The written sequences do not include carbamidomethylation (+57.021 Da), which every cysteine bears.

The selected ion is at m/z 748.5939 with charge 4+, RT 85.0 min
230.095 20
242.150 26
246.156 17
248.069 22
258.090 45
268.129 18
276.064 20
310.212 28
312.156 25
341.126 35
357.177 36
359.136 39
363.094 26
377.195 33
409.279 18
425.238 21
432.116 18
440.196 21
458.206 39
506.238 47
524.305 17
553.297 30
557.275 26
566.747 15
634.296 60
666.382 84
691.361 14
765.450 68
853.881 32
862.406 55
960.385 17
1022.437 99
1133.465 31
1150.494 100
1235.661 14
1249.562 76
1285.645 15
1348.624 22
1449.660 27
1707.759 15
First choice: LQDPVLVSCDSAPCTVVQCDLQEMAR (99%)
Elemental formula: C122H203N35O44S4
Calculated mass: 2990.3606 Da
Explained intensity: 87%
Species: Homo sapiens
Neutral mass: 2990.346 Da
Order not shown by the fragments: L1-Q2, P4-V5, S8-A12, P13-T15, D20-L21, A25-R26
Peaks accounted for: y2 at 246.156 | y3 at 377.195 | y4 at 506.238 | y5 at 634.296 | y7 at 862.406 | y8 at 1022.437 | y9 at 1150.494 | y10 at 1249.562 | y11 at 1348.624 | y14++ at 853.881 | b2 at 242.150 | b3 at 357.177 | b5 at 553.297 | b6 at 666.382 | b7 at 765.450 | y9-NH3 at 1133.465 | y9-H2O++ at 566.747 | internal-PC-CO at 230.095 | internal-SC at 248.069 | internal-PC at 258.090 | internal-CD at 276.064 | internal-PVL at 310.212 | internal-DPV at 312.156 | internal-PCT-H2O at 341.126 | internal-PCT at 359.136 | internal-SCD at 363.094 | internal-PVLV at 409.279 | internal-DPVL at 425.238 | internal-PCTV at 458.206 | internal-PCTVV at 557.275

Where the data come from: Derived from Homo sapiens. Conditions of this sample: clinical group: rheumatoid arthritis; material: CD56+ NK cells; treatment: tocilizumab; time: 4 months; method: LC-MS/MS Q Exactive. Protease for the digest: trypsin. The spectra were recorded with HCD fragmentation.